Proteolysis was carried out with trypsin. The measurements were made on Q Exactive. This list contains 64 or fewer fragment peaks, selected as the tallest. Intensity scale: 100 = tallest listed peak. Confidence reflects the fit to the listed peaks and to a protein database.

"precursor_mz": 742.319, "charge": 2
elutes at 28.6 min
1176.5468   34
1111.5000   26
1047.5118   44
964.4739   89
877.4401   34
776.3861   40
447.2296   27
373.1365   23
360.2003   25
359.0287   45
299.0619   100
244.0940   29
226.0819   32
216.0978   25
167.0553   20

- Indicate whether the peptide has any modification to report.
  Yes. Reportable: oxidation on M4.

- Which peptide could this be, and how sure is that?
  NEEM[+15.9949]STSELSGGAR
Conf.: confident, 99%

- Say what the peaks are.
  216.0978 [a(2)], 226.0819 [b(2)-H2O], 244.0940 [b(2)], 360.2003 [y(4)], 373.1365 [b(3)], 447.2296 [y(5)], 776.3861 [y(8)], 877.4401 [y(9)], 964.4739 [y(10)], 1047.5118 [y(11)-CH4SO], 1111.5000 [y(11)], 1176.5468 [y(12)-CH4SO]

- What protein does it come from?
  Uncharacterized protein (A0A3Q7ERJ6), residues 394 to 407 (not unique: other genes encoding it, 1).

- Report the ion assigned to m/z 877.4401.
  The signal at m/z 877.4401 corresponds to y(9), namely the last 9 residues (TSELSGGAR), charge 1+.